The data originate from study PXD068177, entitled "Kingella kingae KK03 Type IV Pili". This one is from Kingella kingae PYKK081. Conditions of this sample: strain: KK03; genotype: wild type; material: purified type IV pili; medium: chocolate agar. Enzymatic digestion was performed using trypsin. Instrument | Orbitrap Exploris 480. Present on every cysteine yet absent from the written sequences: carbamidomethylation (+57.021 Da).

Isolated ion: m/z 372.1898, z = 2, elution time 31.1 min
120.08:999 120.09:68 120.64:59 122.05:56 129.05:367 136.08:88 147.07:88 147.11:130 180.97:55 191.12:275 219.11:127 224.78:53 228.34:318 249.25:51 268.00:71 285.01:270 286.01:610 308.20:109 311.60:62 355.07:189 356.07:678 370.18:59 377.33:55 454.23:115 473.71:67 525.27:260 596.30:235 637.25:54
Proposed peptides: {"FAASGYK": 0.95}
PTMs: none
Chemical formula: C35H50N8O10
Monoisotopic mass: 742.3650 Da
Share of listed intensity explained: 40%
Backbone bonds with an ion: 4 of 6
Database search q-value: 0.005
Protein: PilC2 (pilC2, B6SE68)
Organism: Kingella kingae
Measured neutral mass: 742.365 Da
Peptide ends: one end was not made by the enzyme
Ions assigned:
* 120.08 = immonium F
* 191.12 = a2
* 525.27 = y5
* 596.30 = y6
* 147.11 = y1
* 219.11 = b2
* 454.23 = y4
* 136.08 = immonium Y